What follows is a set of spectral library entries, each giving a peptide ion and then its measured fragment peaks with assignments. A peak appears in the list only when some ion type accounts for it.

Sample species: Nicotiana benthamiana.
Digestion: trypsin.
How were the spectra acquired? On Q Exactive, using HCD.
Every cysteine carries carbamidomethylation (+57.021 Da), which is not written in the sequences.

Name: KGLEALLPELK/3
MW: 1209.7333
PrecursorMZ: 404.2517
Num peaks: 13
243.649 28 y4^2
260.195 56 y2
299.208 11 b3
340.186 17 internal LPE
371.229 14 y3-H2O
389.238 15 y3
428.249 11 b4
471.293 9 a5
486.291 100 y4
499.288 48 b5
584.374 13 a6
599.374 8 y5
612.372 60 b6
Estimated confidence: 99%

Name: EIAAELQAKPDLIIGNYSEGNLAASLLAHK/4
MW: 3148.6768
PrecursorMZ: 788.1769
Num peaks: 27
215.138 100 a2
243.133 25 b2
272.123 18 internal AAE
284.170 22 y2
285.154 13 internal IGN
296.160 32 b3-H2O
314.169 16 b3
326.170 16 internal PDL
355.207 15 y3
367.196 21 b4-H2O
439.253 13 internal PDLI
468.290 15 y4
496.236 19 b5-H2O
655.858 19 y13^2
668.406 26 y6
737.382 22 y14^2
739.447 40 y7
808.421 18 b8-H2O
810.481 58 y8
822.919 35 y16^2
879.458 31 y17^2
1037.591 21 y10
1094.620 49 y11
1148.594 46 b11-H2O
1223.674 22 y12
1261.673 15 b12-H2O
1310.704 37 y13
Estimated confidence: 99%

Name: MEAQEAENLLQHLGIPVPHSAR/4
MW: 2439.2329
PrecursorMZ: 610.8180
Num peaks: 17
175.119 13 y1
233.095 43 a2
235.626 8 y4^2
261.090 50 b2
284.153 42 y5^2
329.145 10 internal EAQ
332.126 13 b3
382.212 15 y7^2
470.248 11 y4
567.299 100 y5
763.418 54 y7
826.468 9 y15^2
926.518 16 y17^2
933.529 27 y9
991.026 14 y18^2
1046.611 12 y10
1183.660 8 y11
Estimated confidence: 99%